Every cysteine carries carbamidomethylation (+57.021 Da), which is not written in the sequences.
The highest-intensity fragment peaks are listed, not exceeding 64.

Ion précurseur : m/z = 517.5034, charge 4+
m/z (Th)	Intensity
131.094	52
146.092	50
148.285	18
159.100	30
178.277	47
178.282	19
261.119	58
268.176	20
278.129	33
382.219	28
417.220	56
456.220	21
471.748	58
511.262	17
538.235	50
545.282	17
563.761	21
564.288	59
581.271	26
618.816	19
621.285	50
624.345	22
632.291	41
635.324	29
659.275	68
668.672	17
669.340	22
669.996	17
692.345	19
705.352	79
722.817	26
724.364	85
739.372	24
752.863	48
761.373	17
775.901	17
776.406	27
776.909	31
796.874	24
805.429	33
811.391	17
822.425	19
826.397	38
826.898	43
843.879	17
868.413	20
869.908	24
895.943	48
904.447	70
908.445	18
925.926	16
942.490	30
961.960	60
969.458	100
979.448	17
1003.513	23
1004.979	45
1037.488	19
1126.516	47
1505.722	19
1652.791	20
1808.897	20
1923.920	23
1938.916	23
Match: QDRFAGLHFFNPVPM(ox)M(ox)K (confidence 0.99)
Mods: oxidation on M15 and oxidation on M16
Formula: C94H139N25O24S2
Precursor error: -1.0 ppm
Share of listed intensity explained: 61%
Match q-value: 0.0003
Species: Mus musculus
Precursor neutral mass: 2065.984 Da
Residues the ladder does not order: N11-P12, V13-P14
What each peak is:
z1: 131.094
c1: 146.092
c2: 261.119
z2: 278.129
c3: 417.220
c8++: 471.748
y4: 538.235
c9++: 545.282
z9++: 563.761
c4: 564.288
c10++: 618.816
z5: 621.285
z10++: 632.291
c5: 635.324
c6: 692.345
c12++: 724.364
z13++: 752.863
c7: 805.429
c14++: 822.425
z14++: 826.397
z14++ M+1: 826.898
c15++: 895.943
z15++: 904.447
c8: 942.490
z16++: 961.960
c16++: 969.458
z8: 979.448
z9: 1126.516
z13+H: 1505.722
z14+H: 1652.791
z15+H: 1808.897
z16+H: 1923.920

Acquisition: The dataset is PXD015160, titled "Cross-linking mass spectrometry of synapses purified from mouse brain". The sample originates from Mus musculus. Cross-linking mass spectrometry of mouse hippocampal synaptosomes cross-linked with DSSO to map synaptic protein complexes. Three biologically independent replicates were analysed, each fractionated by strong cation exchange. Sample conditions: material: hippocampal synaptosomes; treatment: DSSO cross-linking. Protease used: trypsin. Fragment spectra were generated by ETD and measured on LTQ Orbitrap.